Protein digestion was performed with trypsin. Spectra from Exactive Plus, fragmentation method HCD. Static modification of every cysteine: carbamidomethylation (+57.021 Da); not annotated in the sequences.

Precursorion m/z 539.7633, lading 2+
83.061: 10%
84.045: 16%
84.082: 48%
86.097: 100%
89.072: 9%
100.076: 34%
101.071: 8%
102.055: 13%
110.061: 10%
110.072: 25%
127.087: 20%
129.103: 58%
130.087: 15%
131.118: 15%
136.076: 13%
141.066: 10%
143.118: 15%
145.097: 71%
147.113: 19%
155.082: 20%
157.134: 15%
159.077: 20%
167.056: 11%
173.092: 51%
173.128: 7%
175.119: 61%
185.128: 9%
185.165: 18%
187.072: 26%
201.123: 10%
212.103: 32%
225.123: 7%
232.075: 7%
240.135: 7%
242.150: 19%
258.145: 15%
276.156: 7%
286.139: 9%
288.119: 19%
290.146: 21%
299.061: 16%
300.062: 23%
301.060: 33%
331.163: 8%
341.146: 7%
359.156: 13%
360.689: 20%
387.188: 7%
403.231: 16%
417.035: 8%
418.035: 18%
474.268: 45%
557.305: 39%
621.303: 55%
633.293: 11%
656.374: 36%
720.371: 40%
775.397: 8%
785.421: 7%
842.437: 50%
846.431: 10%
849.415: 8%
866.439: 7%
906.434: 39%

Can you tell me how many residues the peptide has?
10 residues.

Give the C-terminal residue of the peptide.
R, that is, arginine.

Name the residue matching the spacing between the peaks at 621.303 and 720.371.
The gap amounts to 99.068; the matching residue is valine (V) at residue mass 99.068.

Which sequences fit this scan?
ATGEVM(ox)AIDR (99%)

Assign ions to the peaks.
175.119 y1
290.146 y2
403.231 y3
474.268 y4
621.303 y5
720.371 y6
360.689 y6^2+
849.415 y7
906.434 y8
173.092 b2
359.156 b4
557.305 y5-CH4SO
656.374 y6-CH4SO
785.421 y7-CH4SO
842.437 y8-CH4SO
155.082 b2-H2O
212.103 b3-H2O
341.146 b4-H2O
145.097 a2
331.163 a4
141.066 internal-TG-H2O
157.134 internal-AI-CO
159.077 internal-TG
185.128 internal-AI
187.072 internal-GE
286.139 internal-GEV
288.119 internal-TGE
387.188 internal-TGEV
84.045 immonium E-H2O
86.097 immonium L/I
102.055 immonium E

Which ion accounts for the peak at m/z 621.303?
The peak at m/z 621.303 is the ion y5, which here means the last 5 residues (MAIDR), charge 1+.

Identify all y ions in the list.
y1, y2, y3, y4, y5, y6, y7 and y8.

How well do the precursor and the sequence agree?
With a calculated m/z of 539.7635, the error comes to -0.4 ppm.